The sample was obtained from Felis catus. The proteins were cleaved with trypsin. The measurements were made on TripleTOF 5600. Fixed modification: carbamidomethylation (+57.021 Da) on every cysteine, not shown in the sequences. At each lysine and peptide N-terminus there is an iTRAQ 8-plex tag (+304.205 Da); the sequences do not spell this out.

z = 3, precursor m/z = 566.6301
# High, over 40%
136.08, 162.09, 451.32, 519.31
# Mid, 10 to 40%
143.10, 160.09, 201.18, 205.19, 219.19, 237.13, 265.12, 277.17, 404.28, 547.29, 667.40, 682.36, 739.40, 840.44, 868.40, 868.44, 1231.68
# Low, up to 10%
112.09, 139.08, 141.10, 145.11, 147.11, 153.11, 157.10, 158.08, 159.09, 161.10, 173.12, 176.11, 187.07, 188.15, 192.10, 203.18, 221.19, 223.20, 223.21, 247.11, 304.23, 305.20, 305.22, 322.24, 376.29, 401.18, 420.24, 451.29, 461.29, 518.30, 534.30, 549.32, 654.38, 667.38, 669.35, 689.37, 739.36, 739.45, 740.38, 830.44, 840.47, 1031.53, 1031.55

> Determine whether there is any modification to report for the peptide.
No, there is none to report.

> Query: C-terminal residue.
K, that is, lysine.

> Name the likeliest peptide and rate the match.
VDYGEYTDK (99%)

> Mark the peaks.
[(451.32, "y1"), (667.40, "y3"), (830.44, "y4"), (404.28, "b1"), (519.31, "b2"), (682.36, "b3"), (739.40, "b4"), (868.44, "b5"), (549.32, "y2-NH3"), (376.29, "a1"), (654.38, "a3"), (840.44, "a5"), (136.08, "imm Y")]

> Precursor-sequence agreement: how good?
Calculation gives m/z 566.6329, hence an error of -5.0 ppm.